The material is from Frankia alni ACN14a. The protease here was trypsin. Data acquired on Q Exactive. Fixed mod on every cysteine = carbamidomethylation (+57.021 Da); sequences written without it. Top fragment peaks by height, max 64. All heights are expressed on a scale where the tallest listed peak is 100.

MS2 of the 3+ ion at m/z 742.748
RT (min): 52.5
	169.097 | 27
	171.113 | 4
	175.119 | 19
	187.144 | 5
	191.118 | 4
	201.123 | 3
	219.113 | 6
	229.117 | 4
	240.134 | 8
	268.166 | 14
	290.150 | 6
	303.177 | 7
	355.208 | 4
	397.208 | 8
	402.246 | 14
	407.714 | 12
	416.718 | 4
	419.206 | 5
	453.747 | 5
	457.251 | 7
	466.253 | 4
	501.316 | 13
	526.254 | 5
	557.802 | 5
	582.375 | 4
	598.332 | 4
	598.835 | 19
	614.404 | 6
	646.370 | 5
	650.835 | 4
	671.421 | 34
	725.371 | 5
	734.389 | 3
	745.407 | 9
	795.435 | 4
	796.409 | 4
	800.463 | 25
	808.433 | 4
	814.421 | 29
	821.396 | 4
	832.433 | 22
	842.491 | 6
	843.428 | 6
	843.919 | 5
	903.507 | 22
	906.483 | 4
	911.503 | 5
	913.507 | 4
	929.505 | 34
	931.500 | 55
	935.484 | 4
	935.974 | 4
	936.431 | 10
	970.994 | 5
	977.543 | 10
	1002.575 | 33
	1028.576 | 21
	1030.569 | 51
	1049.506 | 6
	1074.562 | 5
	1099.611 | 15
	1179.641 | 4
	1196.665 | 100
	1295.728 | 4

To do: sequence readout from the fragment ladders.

For the precursor at m/z 742.748 in charge state 3+, the neutral mass is 2225.222 Da.

y ladder, starting at 19.018 for water plus a proton, read from the C-terminus:
y1 175.119: +156.101 = R
y2 303.177: +128.058 = Q
y3 402.246: +99.069 = V
y4 501.316: +99.070 = V
y5 614.404: +113.088 = L/I
y6 671.421: +57.017 = G
y7 800.463: +129.042 = E
y8 929.505: +129.042 = E
y9 1028.576: +99.071 = V
y10 1099.611: +71.035 = A
y11 1196.665: +97.054 = P
y12 1295.728: +99.063 = V
From the last y ion to the intact peptide (MH+): 930.50 = a stretch of undetermined residues

b ions, from the N-terminus, starting at a proton (1.007):
b? 598.332: +597.325 = a stretch of undetermined residues
b? 832.433: +234.101 = a gap, perhaps A + Y, or F + S, or H + P
b? 931.500: +99.067 = V
b? 1030.569: +99.069 = V

What the steps support is <gap 597.325><gap 234.101>VVPAVEEGLVVQR; they leave the rest open. Each L may be isoleucine.

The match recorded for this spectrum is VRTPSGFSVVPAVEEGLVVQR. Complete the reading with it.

- VRTPSG: calculated 597.323, observed 597.325
- FS: calculated 234.100, observed 234.101
Its calculated mass is 2225.217 Da, and the precursor gives 2225.222.

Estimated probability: 99%
What each peak is:
y11+ 1196.665
b9+ 931.500
b10+ 1030.569
y8+ 929.505
y6+ 671.421
a10+ 1002.575
b8-H2O+ 814.421
int PA 169.097
y7+ 800.463
a9+ 903.507
b8+ 832.433
y9+ 1028.576
y11++ 598.835
y1+ 175.119
y10+ 1099.611
int VPA 268.166
y3+ 402.246
y4+ 501.316
b8-H2O++ 407.714
int PAVE 397.208
b9-H2O++ 457.251
y2+ 303.177
y5+ 614.404
y8-H2O+ 911.503
int PAVEE 526.254
b8++ 416.718
int VE 229.117
int AV 171.113
b6+ 598.332
b9++ 466.253
int RTP 355.208
y12+ 1295.728
y11-NH3+ 1179.641
int VE-CO 201.123